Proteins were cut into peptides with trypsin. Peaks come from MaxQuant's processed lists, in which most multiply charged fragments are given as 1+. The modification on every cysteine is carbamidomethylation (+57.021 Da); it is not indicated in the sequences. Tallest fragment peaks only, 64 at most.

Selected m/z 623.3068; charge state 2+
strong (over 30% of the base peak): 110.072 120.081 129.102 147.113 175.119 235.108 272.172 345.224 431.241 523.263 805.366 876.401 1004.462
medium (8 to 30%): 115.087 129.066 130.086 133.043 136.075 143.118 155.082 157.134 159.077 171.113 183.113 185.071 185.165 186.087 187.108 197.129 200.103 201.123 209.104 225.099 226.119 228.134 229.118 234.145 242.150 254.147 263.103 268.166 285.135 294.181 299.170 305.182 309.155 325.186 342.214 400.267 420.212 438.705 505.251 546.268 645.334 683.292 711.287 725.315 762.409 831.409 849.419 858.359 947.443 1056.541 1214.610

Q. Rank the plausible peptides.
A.
1. GALGAACVN(deam)HFK (0.99)

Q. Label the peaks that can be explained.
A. 1004.462: y(9) | 876.401: y(7) | 805.366: y(6) | 110.072: Imm-H | 431.241: y(3) | 129.102: y(1)-H2O | 120.081: Imm-F | 147.113: y(1) | 294.181: y(2) | 947.443: y(8) | 242.150: b(3) | 129.066: b(2) | 546.268: y(4) | 130.086: y(1)-NH3 | 645.334: y(5) | 299.170: b(4) | 200.103: int GAA | 133.043: Imm-C(cam) | 438.705: y(7)++